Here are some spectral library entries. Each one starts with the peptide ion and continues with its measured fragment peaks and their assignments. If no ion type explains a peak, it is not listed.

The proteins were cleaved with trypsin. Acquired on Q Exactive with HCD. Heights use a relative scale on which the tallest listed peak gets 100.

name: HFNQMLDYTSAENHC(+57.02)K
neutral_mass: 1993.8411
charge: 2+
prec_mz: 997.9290
mass=243.109;height=10 (int(NQ))
mass=252.109;height=8 (int(NH))
mass=257.140;height=76 (a2+)
mass=262.119;height=6 (int(FN))
mass=285.135;height=100 (b2+)
mass=289.133;height=5 (y2-H2O+)
mass=290.117;height=4 (y2-NH3+)
mass=298.097;height=11 (int(HC(+57.02)))
mass=307.144;height=35 (y2+)
mass=374.150;height=5 (int(NQM))
mass=381.168;height=45 (b3-H2O+)
mass=382.151;height=6 (b3-NH3+)
mass=390.177;height=7 (int(FNQ))
mass=399.178;height=9 (b3+)
mass=444.203;height=21 (y3+)
mass=499.241;height=5 (a4+)
mass=527.237;height=15 (b4+)
mass=541.220;height=7 (y4-NH3+)
mass=558.246;height=14 (y4+)
mass=658.277;height=11 (b5+)
mass=687.288;height=6 (y5+)
mass=758.326;height=6 (y6+)
mass=771.362;height=5 (b6+)
mass=845.358;height=9 (y7+)
mass=886.388;height=10 (b7+)
mass=946.406;height=7 (y8+)
mass=989.418;height=5 (precursor-NH3++)
mass=989.918;height=8 (precursor-NH3++ M+1)
mass=1109.469;height=11 (y9+)
mass=1224.494;height=6 (y10+)
mass=1337.583;height=5 (y11+)
Probability correct: 0.99

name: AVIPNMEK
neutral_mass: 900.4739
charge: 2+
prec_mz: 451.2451
mass=70.066;height=17 (imm(P))
mass=72.081;height=35 (imm(V))
mass=84.045;height=3 (imm(E-H2O))
mass=84.081;height=10 (imm(K-NH3))
mass=86.097;height=100 (imm(L/I))
mass=102.055;height=2 (imm(E))
mass=104.053;height=2 (imm(M))
mass=129.102;height=21 (y1-H2O+)
mass=130.087;height=4 (y1-NH3+)
mass=143.118;height=43 (a2+)
mass=147.113;height=5 (y1+)
mass=171.113;height=33 (b2+)
mass=212.103;height=9 (int(PN))
mass=276.155;height=2 (y2+)
mass=309.650;height=7 (y5++)
mass=343.144;height=4 (int(PNM))
mass=366.192;height=2 (y6++)
mass=407.196;height=3 (y3+)
mass=472.186;height=2 (int(PNME))
mass=618.292;height=12 (y5+)
mass=731.377;height=2 (y6+)
Probability correct: 0.99

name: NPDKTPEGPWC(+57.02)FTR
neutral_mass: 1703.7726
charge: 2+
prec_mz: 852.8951
mass=175.119;height=12 (y1+)
mass=184.108;height=12 (a2+)
mass=195.077;height=27 (b2-NH3+)
mass=212.103;height=31 (b2+)
mass=213.087;height=8 (int(PD))
mass=244.129;height=14 (int(DK))
mass=309.119;height=15 (b3-H2O+)
mass=310.104;height=27 (b3-NH3+)
mass=327.130;height=20 (b3+)
mass=341.182;height=24 (int(PDK))
mass=438.198;height=17 (b4-NH3+)
mass=442.230;height=12 (int(PDKT))
mass=455.225;height=18 (b4+)
mass=538.263;height=8 (b5-H2O+)
mass=539.244;height=15 (b5-NH3+)
mass=556.273;height=31 (b5+)
mass=575.262;height=12 (y9++)
mass=583.267;height=6 (y4+)
mass=689.832;height=7 (y11++)
mass=690.334;height=7 (y11++ M+1)
mass=844.384;height=6 (precursor-NH3++)
mass=866.396;height=8 (y6+)
mass=923.419;height=26 (y7+)
mass=1149.516;height=100 (y9+)
mass=1250.564;height=31 (y10+)
Probability correct: 0.99

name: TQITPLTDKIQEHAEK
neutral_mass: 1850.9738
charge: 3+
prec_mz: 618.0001
mass=129.102;height=30 (y1-H2O+)
mass=130.086;height=10 (y1-NH3+)
mass=147.113;height=15 (y1+)
mass=171.113;height=4 (int(TP-CO))
mass=183.149;height=27 (int(PL-CO))
mass=187.144;height=11 (int(IT-CO))
mass=197.129;height=6 (int(IT-H2O))
mass=199.108;height=7 (int(TP))
mass=201.087;height=4 (int(AE))
mass=202.119;height=9 (a2+)
mass=211.144;height=14 (int(PL))
mass=212.103;height=10 (b2-H2O+)
mass=215.139;height=13 (int(IT))
mass=230.114;height=100 (b2+)
mass=258.145;height=9 (y2-H2O+)
mass=276.156;height=7 (y2+)
mass=294.181;height=10 (int(ITP-H2O))
mass=312.192;height=9 (int(ITP))
mass=326.172;height=4 (b3-NH3+)
mass=343.197;height=9 (b3+)
mass=347.193;height=11 (y3+)
mass=427.220;height=6 (b4-NH3+)
mass=484.253;height=10 (y4+)
mass=599.808;height=4 (y10++)
mass=613.294;height=6 (y5+)
mass=695.871;height=5 (y12-H2O++)
mass=696.369;height=6 (y12-NH3++)
mass=704.874;height=22 (y12++)
mass=705.378;height=24 (y12++ M+1)
mass=741.354;height=7 (y6+)
mass=854.440;height=5 (y7+)
mass=982.531;height=4 (y8+)
mass=1198.609;height=7 (y10+)
Probability correct: 0.99

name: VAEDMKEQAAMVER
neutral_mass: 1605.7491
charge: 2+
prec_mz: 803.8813
mass=143.118;height=45 (a2+)
mass=171.113;height=74 (b2+)
mass=175.119;height=64 (y1+)
mass=201.087;height=16 (int(AE))
mass=227.066;height=7 (int(ED-H2O))
mass=245.077;height=24 (int(ED))
mass=260.143;height=20 (int(MK))
mass=287.135;height=7 (y2-NH3+)
mass=300.156;height=13 (b3+)
mass=304.162;height=20 (y2+)
mass=316.114;height=53 (int(AED))
mass=386.203;height=7 (y3-NH3+)
mass=403.230;height=18 (y3+)
mass=415.183;height=43 (b4+)
mass=447.155;height=9 (int(AEDM))
mass=531.275;height=38 (y9++)
mass=534.271;height=20 (y4+)
mass=546.223;height=9 (b5+)
mass=596.795;height=27 (y10++)
mass=605.308;height=35 (y5+)
mass=654.309;height=18 (y11++)
mass=676.345;height=47 (y6+)
mass=709.824;height=12 (y12-H2O++)
mass=718.830;height=18 (y12++)
mass=754.348;height=27 (y13++)
mass=787.379;height=9 (y7-NH3+)
mass=794.877;height=10 (precursor-H2O++)
mass=795.374;height=10 (precursor-NH3++)
mass=915.437;height=9 (y8-H2O+)
mass=933.446;height=100 (y8+)
mass=1061.542;height=45 (y9+)
mass=1192.583;height=16 (y10+)
mass=1307.611;height=11 (y11+)
Probability correct: 0.99